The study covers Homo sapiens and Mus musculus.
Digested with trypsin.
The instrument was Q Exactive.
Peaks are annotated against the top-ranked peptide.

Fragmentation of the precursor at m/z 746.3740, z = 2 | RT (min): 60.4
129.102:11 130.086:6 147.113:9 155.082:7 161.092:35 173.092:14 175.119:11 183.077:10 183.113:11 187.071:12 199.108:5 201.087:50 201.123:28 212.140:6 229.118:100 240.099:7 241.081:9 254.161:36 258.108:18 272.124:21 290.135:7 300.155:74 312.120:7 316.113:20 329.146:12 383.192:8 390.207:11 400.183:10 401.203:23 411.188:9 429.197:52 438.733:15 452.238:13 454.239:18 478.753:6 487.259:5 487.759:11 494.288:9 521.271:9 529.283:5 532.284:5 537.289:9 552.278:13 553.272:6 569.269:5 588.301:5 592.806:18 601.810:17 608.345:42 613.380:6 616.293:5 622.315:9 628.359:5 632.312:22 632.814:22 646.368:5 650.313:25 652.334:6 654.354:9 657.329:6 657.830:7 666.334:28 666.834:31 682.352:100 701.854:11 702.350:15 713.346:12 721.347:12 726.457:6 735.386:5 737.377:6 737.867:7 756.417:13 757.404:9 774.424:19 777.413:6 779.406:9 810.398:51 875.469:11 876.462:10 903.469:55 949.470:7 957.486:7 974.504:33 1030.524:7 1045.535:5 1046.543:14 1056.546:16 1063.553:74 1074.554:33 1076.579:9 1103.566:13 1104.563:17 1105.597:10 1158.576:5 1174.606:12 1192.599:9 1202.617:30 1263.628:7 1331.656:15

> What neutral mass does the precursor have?
Neutral mass = 2 × (m/z − 1.00728) = 1490.733 Da.

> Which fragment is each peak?
161.092 y2 +AA, 290.135 y3 +E, 616.293 y6 +PTQ, 713.346 y7 +P, 810.398 y8 +P, 1063.553 y10 +PR, 532.284 y10++, 1192.599 y11 +E, 1263.628 y12 +A, 229.118 b2 +LD, 300.155 b3 +A, 429.197 b4 +E, 682.352 b6 +PR, 779.406 b7 +P, 390.207 b7++, 876.462 b8 +P, 438.733 b8++, 487.259 b9++ +P, 1074.554 b10 +T, 1202.617 b11 +Q, 601.810 b11++, 1331.656 b12 +E, 666.334 b12++, 701.854 b13++ +A, 272.124 y3-H2O, 400.183 y4-H2O, 949.470 y9-NH3, 1045.535 y10-H2O, 411.188 b4-H2O, 1056.546 b10-H2O, 592.806 b11-H2O++, 657.329 b12-H2O++, 201.123 a2, 401.203 a4, 654.354 a6, 737.377 precursor-H2O++, 737.867 precursor-NH3++, 173.092 int. AE-CO, 183.077 int. AE-H2O, 187.071 int. DA, 199.108 int. PT, 201.087 int. AE, 240.099 int. QE-H2O, 254.161 int. PR, 258.108 int. QE, 316.113 int. DAE, 329.146 int. QEA, 454.239 int. AEPR, 521.271 int. PPPTQ, 646.368 int. PRPPPT, 650.313 int. PPPTQE, 657.830 b12-H2O++ 13C, 666.834 b12++ 13C, 702.350 b13++ 13C

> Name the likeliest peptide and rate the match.
* LDAEPRPPPTQEAA, probability 99%

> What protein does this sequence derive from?
Phenylalanine--tRNA ligase alpha subunit (FARSA, Q9Y285, Homo sapiens), residues 495 to 508.

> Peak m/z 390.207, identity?
The peak at m/z 390.207 is assigned to b7++, which represents the first 7 residues (LDAEPRP), charge 2+.

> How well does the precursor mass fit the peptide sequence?
Calculation gives m/z 746.3755, hence an error of -2.1 ppm.

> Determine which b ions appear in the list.
b2, b3, b4, b6, b7, b8, b9, b10, b11, b12 and b13.